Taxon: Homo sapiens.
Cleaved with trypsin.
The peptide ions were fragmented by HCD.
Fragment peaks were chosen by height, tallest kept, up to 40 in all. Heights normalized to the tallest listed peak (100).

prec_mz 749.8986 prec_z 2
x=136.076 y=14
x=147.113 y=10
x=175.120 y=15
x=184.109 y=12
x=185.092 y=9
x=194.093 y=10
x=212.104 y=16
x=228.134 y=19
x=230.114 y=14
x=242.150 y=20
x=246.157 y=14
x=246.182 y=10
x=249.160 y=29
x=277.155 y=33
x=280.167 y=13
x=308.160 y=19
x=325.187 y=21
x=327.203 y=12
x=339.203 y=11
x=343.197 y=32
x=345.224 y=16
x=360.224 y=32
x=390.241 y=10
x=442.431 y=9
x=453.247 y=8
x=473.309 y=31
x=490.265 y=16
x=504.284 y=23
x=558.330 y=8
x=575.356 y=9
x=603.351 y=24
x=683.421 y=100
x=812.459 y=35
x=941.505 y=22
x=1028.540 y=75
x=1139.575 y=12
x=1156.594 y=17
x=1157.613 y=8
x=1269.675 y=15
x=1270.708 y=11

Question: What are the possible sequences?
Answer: QTLQSEQ[+0.9840]PLQVAR
Match probability: 99%
Other candidates: nothing close

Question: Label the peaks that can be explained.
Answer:
mz,ion
175.120,y1
246.157,y2
345.224,y3
683.421,y6
812.459,y7
941.505,y8
1028.540,y9
1156.594,y10
1269.675,y11
230.114,b2
343.197,b3
1139.575,y10-NH3
212.104,b2-H2O
325.187,b3-H2O
453.247,b4-H2O
228.134,int QV
242.150,int LQ
339.203,int PLQ

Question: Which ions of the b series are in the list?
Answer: b2 and b3.

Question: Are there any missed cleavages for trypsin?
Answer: None.

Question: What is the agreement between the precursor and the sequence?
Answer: From the calculated m/z, 749.8966, an error of +2.6 ppm follows.